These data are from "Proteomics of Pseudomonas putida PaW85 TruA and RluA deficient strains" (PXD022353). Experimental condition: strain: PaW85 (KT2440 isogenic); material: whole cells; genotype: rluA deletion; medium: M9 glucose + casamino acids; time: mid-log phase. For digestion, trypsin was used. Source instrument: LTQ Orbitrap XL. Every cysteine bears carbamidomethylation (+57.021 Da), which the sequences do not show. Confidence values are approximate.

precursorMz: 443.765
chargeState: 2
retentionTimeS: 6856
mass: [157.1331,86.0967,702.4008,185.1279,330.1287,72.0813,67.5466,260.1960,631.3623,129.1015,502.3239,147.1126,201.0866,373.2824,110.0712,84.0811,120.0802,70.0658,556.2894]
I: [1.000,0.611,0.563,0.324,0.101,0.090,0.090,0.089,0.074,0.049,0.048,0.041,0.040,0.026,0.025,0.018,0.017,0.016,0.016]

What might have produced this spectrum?
ALAEEILK
Estimated probability: 99%
Runners-up: none

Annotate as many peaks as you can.
y(1)+ at 147.1126, y(2)+ at 260.1960, y(3)+ at 373.2824, y(4)+ at 502.3239, y(5)+ at 631.3623, y(6)+ at 702.4008, b(2)+ at 185.1279, y(1)-H2O+ at 129.1015, a(2)+ at 157.1331, int(AE) at 201.0866, int(AEE) at 330.1287, immonium K-NH3 at 84.0811, immonium L/I at 86.0967